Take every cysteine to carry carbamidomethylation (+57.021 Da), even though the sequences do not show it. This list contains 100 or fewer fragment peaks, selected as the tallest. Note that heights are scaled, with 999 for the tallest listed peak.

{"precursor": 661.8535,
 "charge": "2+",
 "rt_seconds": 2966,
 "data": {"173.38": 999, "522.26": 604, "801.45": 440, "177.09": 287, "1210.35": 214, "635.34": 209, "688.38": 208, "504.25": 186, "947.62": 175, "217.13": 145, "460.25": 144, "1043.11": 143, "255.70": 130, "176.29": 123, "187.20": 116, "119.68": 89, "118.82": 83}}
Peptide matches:
1. LAQFVELPFTSA	0.90
Formula: C63H95N13O18
Mass error: +0.5 ppm
Intensity explained: 48%
Backbone bonds with an ion: 4 of 11
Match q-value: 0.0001
Protein: Bacterial extracellular solute-binding protein (FEAC_09250, A0A0D8FVB3)
Species: Ferrimicrobium acidiphilum
Measured neutral mass: 1321.692 Da
Specificity: one end was not made by the enzyme
Order taken from the database: L1-F4, V5-E6, P8-T10, S11-A12
Peak labels:
y2+: 177.09
b4+: 460.25
y5-H2O+: 504.25
y5+: 522.26
y6+: 635.34
b6+: 688.38
b7+: 801.45

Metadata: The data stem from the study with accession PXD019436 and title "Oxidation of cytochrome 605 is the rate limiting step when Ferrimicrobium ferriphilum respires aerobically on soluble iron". Species sampled: Ferrimicrobium acidiphilum DSM 19497. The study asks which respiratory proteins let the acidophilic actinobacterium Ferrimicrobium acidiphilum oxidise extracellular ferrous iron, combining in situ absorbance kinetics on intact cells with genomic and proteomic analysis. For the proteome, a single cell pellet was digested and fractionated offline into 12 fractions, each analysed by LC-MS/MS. The sample: strain: DSM 19497; material: cells. Digestion was done with trypsin. Instrument: Orbitrap Fusion, HCD.